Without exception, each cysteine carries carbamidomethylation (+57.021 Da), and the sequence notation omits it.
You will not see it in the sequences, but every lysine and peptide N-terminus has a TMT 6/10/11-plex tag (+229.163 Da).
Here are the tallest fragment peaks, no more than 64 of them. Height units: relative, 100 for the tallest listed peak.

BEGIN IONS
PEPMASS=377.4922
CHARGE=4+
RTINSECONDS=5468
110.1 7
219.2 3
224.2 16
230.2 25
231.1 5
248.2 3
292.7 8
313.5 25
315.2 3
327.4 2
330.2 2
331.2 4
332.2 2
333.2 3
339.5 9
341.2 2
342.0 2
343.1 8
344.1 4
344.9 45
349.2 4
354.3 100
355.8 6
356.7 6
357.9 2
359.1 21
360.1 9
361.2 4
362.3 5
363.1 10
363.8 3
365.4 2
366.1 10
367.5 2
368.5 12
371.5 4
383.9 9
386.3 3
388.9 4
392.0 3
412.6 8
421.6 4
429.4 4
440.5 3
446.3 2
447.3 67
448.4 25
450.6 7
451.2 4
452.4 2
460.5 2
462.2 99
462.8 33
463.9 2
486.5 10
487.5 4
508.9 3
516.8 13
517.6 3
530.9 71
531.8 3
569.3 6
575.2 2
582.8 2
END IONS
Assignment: IPERVVHAK
Confidence: 99%
Modified residues: only the fixed ones
Calculated mass: 1505.9448 Da
Precursor mass error: -3.4 ppm
Matched intensity: 57%
Bond coverage: 5 of 8
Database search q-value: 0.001
Order not shown by the fragments: P2-E3, A8-K9
Peak identities: {"110.1": "imm H", "224.2": "y2²⁺", "292.7": "y3²⁺", "315.2": "a1", "343.1": "b1", "354.3": "b7³⁺ or b4-H2O²⁺", "359.1": "y1-NH3", "363.1": "b4²⁺", "447.3": "y2", "448.4": "y2 13C", "462.2": "b6²⁺", "530.9": "b7²⁺", "569.3": "b3"}

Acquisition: The sample is from Rattus norvegicus. Recorded for this sample: strain: Han Wistar (RjHan:WI); time: 12 weeks on diet; diet: CDAA and CSAA animals mixed in one TMT plex. The peptides come from proteins digested with trypsin. The measurements used Orbitrap Fusion Lumos as the mass spectrometer and CID for fragmentation. Fragments were measured at unit resolution, so match them within 0.5 m/z.